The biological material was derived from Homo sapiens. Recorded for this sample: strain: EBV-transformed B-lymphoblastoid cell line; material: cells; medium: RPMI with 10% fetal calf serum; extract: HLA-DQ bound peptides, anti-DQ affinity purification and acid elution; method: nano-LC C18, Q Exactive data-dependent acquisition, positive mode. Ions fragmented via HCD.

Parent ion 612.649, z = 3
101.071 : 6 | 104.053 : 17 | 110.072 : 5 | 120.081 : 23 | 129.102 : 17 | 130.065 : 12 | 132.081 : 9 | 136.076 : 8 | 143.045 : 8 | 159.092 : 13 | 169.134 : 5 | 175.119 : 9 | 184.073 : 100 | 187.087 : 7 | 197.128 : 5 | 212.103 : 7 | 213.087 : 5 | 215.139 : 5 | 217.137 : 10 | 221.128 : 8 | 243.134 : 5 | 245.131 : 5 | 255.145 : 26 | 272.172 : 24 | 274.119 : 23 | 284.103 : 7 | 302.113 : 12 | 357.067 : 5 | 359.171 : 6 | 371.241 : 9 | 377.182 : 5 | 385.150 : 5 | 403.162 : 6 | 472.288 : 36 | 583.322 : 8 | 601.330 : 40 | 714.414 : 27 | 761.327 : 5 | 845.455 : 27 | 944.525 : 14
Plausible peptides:
* DWTFQTLVMLETVPR: 0.99
Chemical formula: C84H130N20O24S | Calculated mass: 1834.9288 Da | Order taken from the database: D1-W2, F4-L7
Annotation:
101.071 : 6 [immonium Q] | 104.053 : 17 [immonium M] | 110.072 : 5 [?] | 120.081 : 23 [immonium F] | 129.102 : 17 [?] | 130.065 : 12 [?] | 132.081 : 9 [?] | 136.076 : 8 [?] | 143.045 : 8 [?] | 159.092 : 13 [immonium W] | 169.134 : 5 [int(VP-CO)] | 175.119 : 9 [y1] | 184.073 : 100 [?] | 187.087 : 7 [?] | 197.128 : 5 [int(VP)] | 212.103 : 7 [?] | 213.087 : 5 [?] | 215.139 : 5 [int(TL)] | 217.137 : 10 [int(ML-CO)] | 221.128 : 8 [?] | 243.134 : 5 [int(LE)] | 245.131 : 5 [int(ML)] | 255.145 : 26 [y2-NH3] | 272.172 : 24 [y2] | 274.119 : 23 [a2] | 284.103 : 7 [b2-H2O] | 302.113 : 12 [b2] | 357.067 : 5 [?] | 359.171 : 6 [int(TFQ-H2O)] | 371.241 : 9 [y3] | 377.182 : 5 [int(TFQ)] | 385.150 : 5 [b3-H2O] | 403.162 : 6 [b3] | 472.288 : 36 [y4] | 583.322 : 8 [y5-H2O] | 601.330 : 40 [y5] | 714.414 : 27 [y6] | 761.327 : 5 [b6-H2O] | 845.455 : 27 [y7] | 944.525 : 14 [y8]